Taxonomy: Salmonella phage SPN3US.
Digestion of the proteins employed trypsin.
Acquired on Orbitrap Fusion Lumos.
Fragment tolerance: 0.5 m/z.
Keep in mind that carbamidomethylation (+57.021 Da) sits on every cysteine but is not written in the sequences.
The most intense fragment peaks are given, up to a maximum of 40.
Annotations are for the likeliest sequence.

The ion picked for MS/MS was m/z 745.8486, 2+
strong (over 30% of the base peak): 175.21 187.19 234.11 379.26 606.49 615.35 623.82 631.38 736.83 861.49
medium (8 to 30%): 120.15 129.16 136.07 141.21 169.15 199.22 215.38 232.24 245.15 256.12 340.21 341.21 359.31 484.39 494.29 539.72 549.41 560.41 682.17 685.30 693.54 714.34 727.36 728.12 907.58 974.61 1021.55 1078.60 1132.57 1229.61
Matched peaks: 120.15 is imm F; 175.21 is y_1; 234.11 is a_2; 245.15 is b_2-NH3; 359.31 is b_3; 560.41 is y_4; 606.49 is y_11-H2O 2+; 615.35 is y_11 2+; 631.38 is y_5; 727.36 is b_7-H2O; 736.83 is precursor-H2O 2+; 861.49 is y_7; 974.61 is y_8; 1132.57 is y_10; 1229.61 is y_11
Candidate: NFPGTLDDAEQQR
Posterior probability: 99%
Modified residues: none; Molecular formula: C62H95N19O24; Calculated mass: 1489.6797 Da; Cleavages seen: 7 of 12; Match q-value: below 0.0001; Residues whose order the peaks leave open: N1-F2, G4-T5, E10-Q12